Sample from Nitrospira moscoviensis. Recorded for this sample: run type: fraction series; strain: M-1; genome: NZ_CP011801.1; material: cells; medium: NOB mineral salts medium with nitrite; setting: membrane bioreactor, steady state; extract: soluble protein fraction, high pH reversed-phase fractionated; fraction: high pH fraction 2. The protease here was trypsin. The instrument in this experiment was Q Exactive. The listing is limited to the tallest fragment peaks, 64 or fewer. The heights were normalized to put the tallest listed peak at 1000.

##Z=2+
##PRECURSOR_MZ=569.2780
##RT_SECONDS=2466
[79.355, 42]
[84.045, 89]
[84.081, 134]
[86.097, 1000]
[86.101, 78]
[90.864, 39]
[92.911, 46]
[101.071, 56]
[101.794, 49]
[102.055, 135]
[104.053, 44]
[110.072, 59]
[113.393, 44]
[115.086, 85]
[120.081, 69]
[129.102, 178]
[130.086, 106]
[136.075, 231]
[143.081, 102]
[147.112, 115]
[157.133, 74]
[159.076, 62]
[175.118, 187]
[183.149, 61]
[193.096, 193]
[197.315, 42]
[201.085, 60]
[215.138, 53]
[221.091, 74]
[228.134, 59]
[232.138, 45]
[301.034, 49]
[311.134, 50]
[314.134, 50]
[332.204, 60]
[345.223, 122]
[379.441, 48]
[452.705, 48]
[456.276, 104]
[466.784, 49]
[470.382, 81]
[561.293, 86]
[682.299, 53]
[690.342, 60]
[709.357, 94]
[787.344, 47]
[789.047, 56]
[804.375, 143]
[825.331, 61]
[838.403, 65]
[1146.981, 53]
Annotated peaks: 86.10 (imm. L/I), 136.08 (imm. Y), 193.10 (a2), 175.12 (y1), 804.38 (y7), 102.06 (imm. E), 345.22 (y3), 84.05 (imm. E-H2O), 561.29 (y5), 221.09 (b2), 690.34 (y6), 228.13 (internal IN), 787.34 (y7-NH3), 232.14 (y2)
Putative peptide: GYINETDLGR
ID confidence: almost certain, 99%
Other candidates: nothing close
Modified residues: none
Elemental formula: C48H76N14O18
Precursor error: -4.2 ppm
Intensity explained: 50%
Backbone bonds with an ion: 7 of 9
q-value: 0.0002
Organism: Nitrospira moscoviensis
Observed mass: 1136.541 Da